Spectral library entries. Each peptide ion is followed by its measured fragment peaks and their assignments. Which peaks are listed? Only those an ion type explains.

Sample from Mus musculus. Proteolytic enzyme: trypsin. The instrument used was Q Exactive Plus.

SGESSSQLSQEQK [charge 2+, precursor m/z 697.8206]
1121.542 | 53% y10
947.479 | 50% y8
860.449 | 16% y7
732.388 | 59% y6
619.306 | 100% y5
532.273 | 27% y4
404.214 | 13% y3
386.201 | 12% y3-H2O
361.136 | 15% b4
343.125 | 10% b4-H2O
275.171 | 11% y2
274.103 | 66% b3
258.144 | 15% y2-NH3
257.160 | 8% y2-H2O
217.082 | 15% internal ES
216.100 | 12% internal SQ
199.071 | 9% internal ES-H2O
187.071 | 31% internal GE
147.113 | 35% y1
145.061 | 71% b2
130.087 | 12% y1-NH3
129.102 | 17% y1-H2O
117.067 | 10% a2
102.056 | 59% immonium E
Estimated probability: 99%

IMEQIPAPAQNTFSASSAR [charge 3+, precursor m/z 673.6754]
940.444 | 55% y9
826.409 | 30% y8
725.357 | 100% y7
615.317 | 30% b5
578.288 | 82% y6
502.233 | 64% b4
491.259 | 37% y5
420.219 | 23% y4
389.148 | 40% internal MEQ
297.155 | 32% internal PAQ
258.109 | 34% internal EQ
245.132 | 35% b2
242.150 | 21% internal QI
240.098 | 20% internal EQ-H2O
217.137 | 59% a2
175.119 | 33% y1
169.097 | 36% internal PA
141.102 | 21% internal PA-CO
Estimated probability: 90%

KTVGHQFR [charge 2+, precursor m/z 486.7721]
844.443 | 33% y7
743.396 | 34% y6
644.327 | 34% y5
587.304 | 8% y4
477.769 | 3% prec-H2O²⁺
450.246 | 8% y3
322.187 | 2% y2
230.150 | 3% b2
212.139 | 2% b2-H2O
175.119 | 14% y1
112.087 | 2% immonium R-NH3
110.072 | 8% immonium H
101.108 | 9% a1
101.071 | 3% immonium Q
84.081 | 100% immonium K-NH3
84.045 | 2% immonium Q-NH3
74.061 | 2% immonium T
72.082 | 5% immonium V
Estimated probability: 99%